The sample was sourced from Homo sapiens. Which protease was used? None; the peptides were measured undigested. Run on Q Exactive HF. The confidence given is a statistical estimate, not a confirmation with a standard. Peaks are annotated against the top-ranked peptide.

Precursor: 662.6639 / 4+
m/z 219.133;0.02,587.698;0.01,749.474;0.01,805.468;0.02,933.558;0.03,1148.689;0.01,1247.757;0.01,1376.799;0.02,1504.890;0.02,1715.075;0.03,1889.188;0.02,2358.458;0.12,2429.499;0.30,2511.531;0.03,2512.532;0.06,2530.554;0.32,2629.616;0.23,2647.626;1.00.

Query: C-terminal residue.
Valine, i.e. V.

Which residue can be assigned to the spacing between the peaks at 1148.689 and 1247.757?
Difference 99.068, in line with valine (V) (residue mass 99.068).

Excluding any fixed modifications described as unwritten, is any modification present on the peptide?
Negative.

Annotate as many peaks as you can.
y2 +TV = 219.133 | y15 = 1715.075 | b7 = 805.468 | b8 +K = 933.558 | b10 +SK = 1148.689 | b11 +V = 1247.757 | b12 +E = 1376.799 | b13 +K = 1504.890 | b15 3+ +KK = 587.698 | b16 +K = 1889.188 | b20 = 2358.458 | b21 +A = 2429.499 | b22 +T = 2530.554 | b22-H2O = 2512.532 | parent = 2647.626

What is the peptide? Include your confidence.
  KRKYSAAKSKVEKKKKEKVLATV (99%)

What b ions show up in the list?
b7, b8, b10, b11, b12, b13, b15, b16, b20, b21 and b22.

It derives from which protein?
Large ribosomal subunit protein eL6 (RPL6, Q02878), residues 70 to 92.

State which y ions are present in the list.
y2 and y15.

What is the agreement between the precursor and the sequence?
The expected m/z is 662.6641, making the error -0.3 ppm.